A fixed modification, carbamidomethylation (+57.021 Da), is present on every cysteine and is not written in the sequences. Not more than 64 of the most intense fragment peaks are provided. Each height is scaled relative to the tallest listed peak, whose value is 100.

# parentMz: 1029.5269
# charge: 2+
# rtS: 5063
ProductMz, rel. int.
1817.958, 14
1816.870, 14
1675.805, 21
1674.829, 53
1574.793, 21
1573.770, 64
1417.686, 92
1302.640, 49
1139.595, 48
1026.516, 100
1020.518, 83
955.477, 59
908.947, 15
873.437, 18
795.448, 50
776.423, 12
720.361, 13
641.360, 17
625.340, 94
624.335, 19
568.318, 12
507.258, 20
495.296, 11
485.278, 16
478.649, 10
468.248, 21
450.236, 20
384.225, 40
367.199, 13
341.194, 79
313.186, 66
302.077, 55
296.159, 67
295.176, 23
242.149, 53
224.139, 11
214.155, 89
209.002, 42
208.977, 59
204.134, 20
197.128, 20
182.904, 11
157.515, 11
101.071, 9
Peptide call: QIAATGVDYLACGIGNIHGK (firm, 99%)
PTMs: only the fixed ones
Molecular formula: C89H144N26O28S
Theoretical neutral mass: 2057.0364 Da
Matched intensity: 79%
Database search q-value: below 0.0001
Source protein: Fructose-1,6-bisphosphate aldolase, class II (BSQ49_08535, A0A3Q8CKL4)
Measured neutral mass: 2057.039 Da
Order not shown by the fragments: Q1-I2, G6-V7, G13-I14, N16-I17, G19-K20
Explained peaks: 101.071 a1 | 204.134 y2 | 214.155 a2 | 224.139 b2-H2O | 242.149 b2 | 295.176 b3-H2O | 296.159 b3-NH3 | 313.186 b3 | 341.194 y3 | 367.199 b4-NH3 | 384.225 b4 | 468.248 b5-NH3 | 485.278 b5 | 568.318 y5 | 624.335 b7-NH3 | 625.340 y6 | 641.360 b7 | 795.448 y8 | 873.437 y17++ | 908.947 y18++ | 955.477 y9 | 1020.518 precursor-H2O++ | 1026.516 y10 | 1139.595 y11 | 1302.640 y12 | 1417.686 y13 | 1573.770 y15 | 1674.829 y16 | 1816.870 y18

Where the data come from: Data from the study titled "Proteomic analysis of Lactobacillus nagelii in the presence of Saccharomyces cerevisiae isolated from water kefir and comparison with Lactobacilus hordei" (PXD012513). Sample conditions: organism: Liquorilactobacillus hordei; strain: TMW 1.1822; material: whole culture cells; treatment: none (single culture); time: 10 hour; medium: water kefir medium. Proteolysis: trypsin. Fragmentation was carried out by HCD, with Q Exactive HF as the instrument.